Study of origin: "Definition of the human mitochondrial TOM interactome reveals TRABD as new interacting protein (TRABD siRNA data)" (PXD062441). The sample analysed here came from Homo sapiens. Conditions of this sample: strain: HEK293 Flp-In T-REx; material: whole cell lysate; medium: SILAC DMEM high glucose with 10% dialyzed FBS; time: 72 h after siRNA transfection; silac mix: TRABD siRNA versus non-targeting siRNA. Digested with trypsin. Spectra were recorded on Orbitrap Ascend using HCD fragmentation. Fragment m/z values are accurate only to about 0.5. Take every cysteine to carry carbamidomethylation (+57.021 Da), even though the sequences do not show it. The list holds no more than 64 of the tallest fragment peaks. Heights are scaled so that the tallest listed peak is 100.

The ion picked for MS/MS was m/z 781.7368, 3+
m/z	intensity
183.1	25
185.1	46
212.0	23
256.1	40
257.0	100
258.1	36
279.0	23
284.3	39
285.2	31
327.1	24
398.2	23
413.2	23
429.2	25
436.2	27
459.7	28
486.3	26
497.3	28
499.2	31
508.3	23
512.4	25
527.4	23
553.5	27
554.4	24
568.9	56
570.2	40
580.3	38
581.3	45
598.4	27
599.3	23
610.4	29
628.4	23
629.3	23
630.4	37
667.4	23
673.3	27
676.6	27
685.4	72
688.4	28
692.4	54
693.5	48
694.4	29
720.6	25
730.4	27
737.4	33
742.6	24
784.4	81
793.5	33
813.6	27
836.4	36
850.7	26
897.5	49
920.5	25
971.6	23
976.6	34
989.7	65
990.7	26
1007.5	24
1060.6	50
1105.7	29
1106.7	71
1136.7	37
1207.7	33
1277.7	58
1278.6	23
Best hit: QLHELAPSIFFYLVDAEQGR(+10) - 0.99
Mods: a heavy SILAC label on R20
Molecular formula: C102[13C]6H161N23[15N]4O31
Monoisotopic mass: 2342.1935 Da
Mass error: -2.1 ppm
Explained intensity: 32%
Protein match: ER membrane protein complex subunit 1 (EMC1, Q8N766)
Protein positions: 661-680
Measured neutral mass: 2342.189 Da
Interpreted peaks:
183.1	25	unassigned
185.1	46	y1
212.0	23	unassigned
256.1	40	unassigned
257.0	100	unassigned
258.1	36	unassigned
279.0	23	unassigned
284.3	39	unassigned
285.2	31	unassigned
327.1	24	unassigned
398.2	23	unassigned
413.2	23	unassigned
429.2	25	unassigned
436.2	27	unassigned
459.7	28	unassigned
486.3	26	unassigned
497.3	28	unassigned
499.2	31	y4
508.3	23	b4
512.4	25	unassigned
527.4	23	unassigned
553.5	27	unassigned
554.4	24	unassigned
568.9	56	b10++
570.2	40	y5
580.3	38	unassigned
581.3	45	unassigned
598.4	27	unassigned
599.3	23	unassigned
610.4	29	unassigned
628.4	23	unassigned
629.3	23	unassigned
630.4	37	unassigned
667.4	23	y6-H2O
673.3	27	unassigned
676.6	27	unassigned
685.4	72	y6
688.4	28	unassigned
692.4	54	b6
693.5	48	unassigned
694.4	29	unassigned
720.6	25	unassigned
730.4	27	unassigned
737.4	33	unassigned
742.6	24	unassigned
784.4	81	y7
793.5	33	unassigned
813.6	27	unassigned
836.4	36	unassigned
850.7	26	unassigned
897.5	49	y8
920.5	25	unassigned
971.6	23	b9-H2O
976.6	34	unassigned
989.7	65	b9
990.7	26	b9 13C
1007.5	24	unassigned
1060.6	50	y9
1105.7	29	unassigned
1106.7	71	unassigned
1136.7	37	b10
1207.7	33	y10
1277.7	58	unassigned
1278.6	23	unassigned